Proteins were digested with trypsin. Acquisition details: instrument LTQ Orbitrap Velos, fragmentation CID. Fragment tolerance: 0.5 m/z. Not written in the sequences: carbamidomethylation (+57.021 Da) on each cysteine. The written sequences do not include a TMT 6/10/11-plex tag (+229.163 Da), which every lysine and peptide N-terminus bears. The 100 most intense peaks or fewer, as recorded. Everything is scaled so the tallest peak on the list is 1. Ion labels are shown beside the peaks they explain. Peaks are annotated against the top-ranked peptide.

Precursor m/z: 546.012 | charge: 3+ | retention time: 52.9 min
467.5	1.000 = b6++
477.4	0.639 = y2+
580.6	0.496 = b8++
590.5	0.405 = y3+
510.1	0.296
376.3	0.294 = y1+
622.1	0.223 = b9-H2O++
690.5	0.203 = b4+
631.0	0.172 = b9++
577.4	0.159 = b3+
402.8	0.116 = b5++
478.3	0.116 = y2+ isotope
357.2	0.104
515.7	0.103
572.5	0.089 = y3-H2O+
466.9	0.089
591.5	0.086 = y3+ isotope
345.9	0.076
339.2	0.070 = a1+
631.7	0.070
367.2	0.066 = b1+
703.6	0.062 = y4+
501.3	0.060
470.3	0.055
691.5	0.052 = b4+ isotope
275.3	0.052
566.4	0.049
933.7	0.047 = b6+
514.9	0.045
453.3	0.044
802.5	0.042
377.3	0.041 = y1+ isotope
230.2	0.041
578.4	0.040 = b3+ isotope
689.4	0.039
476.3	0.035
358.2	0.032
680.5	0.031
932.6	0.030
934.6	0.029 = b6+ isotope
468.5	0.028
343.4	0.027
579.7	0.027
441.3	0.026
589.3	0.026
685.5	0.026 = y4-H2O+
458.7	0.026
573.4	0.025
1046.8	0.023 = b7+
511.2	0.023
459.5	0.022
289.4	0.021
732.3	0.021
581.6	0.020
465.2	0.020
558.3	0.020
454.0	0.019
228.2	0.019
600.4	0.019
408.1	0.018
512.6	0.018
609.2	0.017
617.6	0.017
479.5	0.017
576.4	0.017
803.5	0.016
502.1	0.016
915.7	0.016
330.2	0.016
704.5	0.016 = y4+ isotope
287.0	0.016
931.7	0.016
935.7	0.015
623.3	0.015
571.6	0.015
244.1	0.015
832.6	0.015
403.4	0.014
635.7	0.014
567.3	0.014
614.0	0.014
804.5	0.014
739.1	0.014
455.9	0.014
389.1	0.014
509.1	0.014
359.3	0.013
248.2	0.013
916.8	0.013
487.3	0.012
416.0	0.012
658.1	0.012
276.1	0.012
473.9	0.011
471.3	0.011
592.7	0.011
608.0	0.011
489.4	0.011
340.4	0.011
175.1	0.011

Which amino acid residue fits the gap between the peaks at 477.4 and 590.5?
That is a gap of 113.1, so it matches leucine or isoleucine (L/I) (residue mass 113.1).

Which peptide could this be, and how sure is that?
- HPIINELLTK [99%]

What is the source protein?
Histidine kinase/HSP90-like ATPase domain-containing protein (PECAL_1P33710, A0A8J2SFG5), residues 668 to 677.

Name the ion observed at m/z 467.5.
That peak, m/z 467.5, is b6++: the first 6 residues (HPIINE), charge 2+.

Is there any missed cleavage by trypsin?
Zero.

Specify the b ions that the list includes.
b1, b3, b4, b5, b6, b7, b8 and b9.